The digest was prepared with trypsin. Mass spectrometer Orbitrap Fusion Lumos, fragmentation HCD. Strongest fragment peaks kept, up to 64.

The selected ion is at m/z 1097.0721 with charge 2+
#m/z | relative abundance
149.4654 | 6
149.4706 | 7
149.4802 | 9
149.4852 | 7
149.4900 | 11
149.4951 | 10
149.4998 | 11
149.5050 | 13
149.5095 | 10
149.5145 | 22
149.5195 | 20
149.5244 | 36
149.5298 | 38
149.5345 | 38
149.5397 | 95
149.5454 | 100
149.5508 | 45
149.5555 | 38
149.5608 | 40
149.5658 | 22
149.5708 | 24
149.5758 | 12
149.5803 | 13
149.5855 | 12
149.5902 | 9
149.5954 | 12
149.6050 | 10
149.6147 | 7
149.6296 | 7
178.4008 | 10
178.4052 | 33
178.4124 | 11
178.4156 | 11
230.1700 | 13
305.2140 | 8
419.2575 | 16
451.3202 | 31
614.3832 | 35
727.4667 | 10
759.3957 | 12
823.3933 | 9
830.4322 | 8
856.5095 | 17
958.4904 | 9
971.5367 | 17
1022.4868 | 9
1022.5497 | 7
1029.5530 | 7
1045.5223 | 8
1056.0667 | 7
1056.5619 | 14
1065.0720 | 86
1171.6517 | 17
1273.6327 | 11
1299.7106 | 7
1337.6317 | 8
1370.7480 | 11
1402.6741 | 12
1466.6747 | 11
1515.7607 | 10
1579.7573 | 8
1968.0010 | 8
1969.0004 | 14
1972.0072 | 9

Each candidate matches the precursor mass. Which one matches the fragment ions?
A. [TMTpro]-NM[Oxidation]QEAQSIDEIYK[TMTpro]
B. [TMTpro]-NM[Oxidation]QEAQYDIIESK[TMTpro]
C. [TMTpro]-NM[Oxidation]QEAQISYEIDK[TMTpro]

Selected: A, [TMTpro]-NM[Oxidation]QEAQSIDEIYK[TMTpro]. A count of matched b and y ions gives 14 for A, 7 for B and 8 for C.

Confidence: 0.99
Fragment matches:
y1	451.3202
y2	614.3832
y3	727.4667
y4	856.5095
y5	971.5367
y7	1171.6517
y8	1299.7106
y9	1370.7480
b1	419.2575
b4	823.3933
b6	1022.4868
b9	1337.6317
b10	1466.6747
b11	1579.7573
b4-CH4SO	759.3957
b5-CH4SO	830.4322
b6-CH4SO	958.4904
b7-CH4SO	1045.5223
b9-CH4SO	1273.6327
b10-CH4SO	1402.6741
b11-CH4SO	1515.7607
precursor-CH4SO++	1065.0720
intact tag	305.2140